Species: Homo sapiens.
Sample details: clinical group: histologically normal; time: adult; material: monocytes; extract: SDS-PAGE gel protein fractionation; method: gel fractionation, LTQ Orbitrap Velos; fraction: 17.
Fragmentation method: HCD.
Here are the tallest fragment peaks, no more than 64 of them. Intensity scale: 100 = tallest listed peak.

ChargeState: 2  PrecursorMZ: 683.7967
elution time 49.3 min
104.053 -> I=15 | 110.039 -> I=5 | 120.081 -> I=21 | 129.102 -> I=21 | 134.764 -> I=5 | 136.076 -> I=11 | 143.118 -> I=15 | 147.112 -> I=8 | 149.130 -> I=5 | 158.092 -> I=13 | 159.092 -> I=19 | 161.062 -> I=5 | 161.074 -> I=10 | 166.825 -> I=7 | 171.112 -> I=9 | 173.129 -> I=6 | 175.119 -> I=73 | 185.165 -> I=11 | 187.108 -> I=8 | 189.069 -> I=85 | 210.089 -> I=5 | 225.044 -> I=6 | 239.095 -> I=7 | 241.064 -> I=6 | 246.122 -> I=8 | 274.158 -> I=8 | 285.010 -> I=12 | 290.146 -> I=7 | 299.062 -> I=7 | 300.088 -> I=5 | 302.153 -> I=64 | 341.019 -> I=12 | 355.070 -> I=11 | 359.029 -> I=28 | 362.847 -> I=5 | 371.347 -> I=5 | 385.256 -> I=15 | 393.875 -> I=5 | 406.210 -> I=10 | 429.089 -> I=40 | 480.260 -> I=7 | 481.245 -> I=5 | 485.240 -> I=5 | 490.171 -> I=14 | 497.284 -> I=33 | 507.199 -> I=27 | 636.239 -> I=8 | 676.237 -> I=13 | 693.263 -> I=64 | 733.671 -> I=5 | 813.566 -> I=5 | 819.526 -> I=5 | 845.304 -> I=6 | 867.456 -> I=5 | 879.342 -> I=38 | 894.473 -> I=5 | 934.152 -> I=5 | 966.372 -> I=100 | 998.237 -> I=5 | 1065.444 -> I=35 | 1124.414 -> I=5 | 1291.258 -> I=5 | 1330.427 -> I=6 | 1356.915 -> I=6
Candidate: MGIVSWGEGC[+57.0215]DR (confident, 99%)
Monoisotopic mass: 1365.5806 Da | Precursor mass error: -1.2 ppm | From protein: Prothrombin (F2, P00734) | Protein positions: 585-596 | Observed mass: 1365.579 Da | Order taken from the database: M1-G2, G9-C10
Assignments: y8 = 966.372, b2 = 189.069, y1 = 175.119, b3 = 302.153, y6 = 693.263, y7 = 879.342, y9 = 1065.444, y4 = 507.199, imm. W = 159.092, GI-28 internal = 143.118, imm. M = 104.053, y4-17 = 490.171, y6-17 = 676.237, y1-17 = 158.092, a2 = 161.074, GI internal = 171.112, a3 = 274.158, VS internal = 187.108, y5 = 636.239, y2 = 290.146